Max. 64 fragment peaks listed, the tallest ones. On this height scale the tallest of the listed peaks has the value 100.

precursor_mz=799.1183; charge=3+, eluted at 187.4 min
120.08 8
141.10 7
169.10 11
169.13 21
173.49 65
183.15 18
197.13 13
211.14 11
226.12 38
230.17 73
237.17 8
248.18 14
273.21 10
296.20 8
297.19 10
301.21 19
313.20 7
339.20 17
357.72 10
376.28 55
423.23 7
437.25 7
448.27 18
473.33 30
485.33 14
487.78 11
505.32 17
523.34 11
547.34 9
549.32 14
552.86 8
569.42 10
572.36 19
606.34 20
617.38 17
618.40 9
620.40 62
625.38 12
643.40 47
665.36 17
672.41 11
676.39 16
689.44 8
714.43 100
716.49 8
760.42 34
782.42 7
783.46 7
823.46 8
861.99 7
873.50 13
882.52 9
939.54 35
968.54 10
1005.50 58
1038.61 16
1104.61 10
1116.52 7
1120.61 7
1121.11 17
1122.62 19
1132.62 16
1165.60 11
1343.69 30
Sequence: [+229.1629]-YGVGPGITSAPVVANYPFK[+229.1629] (prob. 0.99)
Mass error: -0.9 ppm
Cleavages seen: 10 of 18
Order not fixed by the main ion series: Y1-V3, P5-G6, T8-A10, P11-V13, A14-N15
Peak labels: 120.08: imm F, 230.17: tag ion, 296.20: int. PVV, 376.28: y1, 523.34: y2, 549.32: b3, 606.34: b4, 620.40: y3, 760.42: b6, 783.46: y4, 873.50: b7, 968.54: y6, 1132.62: b10
Likely interfering peptide: [+229.1629]-LLLFSDGNSQGTTAAAIEK[+229.1629], 3+, precursor 798.78. Ions: 505.32: y2, 569.42: b3, 618.40: y3, 689.44: y4, 716.49: b4

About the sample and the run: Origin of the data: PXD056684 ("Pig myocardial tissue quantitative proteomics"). The sample material stems from Sus scrofa domesticus. Recorded for this sample: strain: Large White; material: myocardial tissue. The peptides come from proteins digested with trypsin. MS/MS on Orbitrap Fusion, fragmentation by HCD.